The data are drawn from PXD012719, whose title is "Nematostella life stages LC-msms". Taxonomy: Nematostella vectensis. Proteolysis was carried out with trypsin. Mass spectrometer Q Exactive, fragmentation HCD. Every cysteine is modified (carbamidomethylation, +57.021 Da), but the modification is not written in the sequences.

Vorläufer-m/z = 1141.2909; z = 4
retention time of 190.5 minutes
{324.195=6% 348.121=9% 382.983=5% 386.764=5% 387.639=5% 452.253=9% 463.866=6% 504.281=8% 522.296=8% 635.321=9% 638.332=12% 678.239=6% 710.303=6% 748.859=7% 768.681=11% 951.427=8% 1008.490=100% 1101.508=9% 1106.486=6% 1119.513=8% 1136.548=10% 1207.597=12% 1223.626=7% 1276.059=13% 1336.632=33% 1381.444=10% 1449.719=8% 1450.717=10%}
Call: [Gln->pyro-Glu]-QLVPTMCGMPLNMHLISSMVSDVTMDLQIEAQPSWWSFAK
Confidence: uncertain, 60%
Other contenders: none of these [uncertain, 40%]
Ions assigned:
ion	m/z
b3	324.195
internal TMD	348.121
y4	452.253
b5-H2O	504.281
b5	522.296
b6-H2O	635.321
y5	638.332
internal PTMCGM	678.239
y8	1008.490
y9-NH3	1119.513
y9	1136.548
y10	1207.597
y11	1336.632
y12	1449.719
y12 13C	1450.717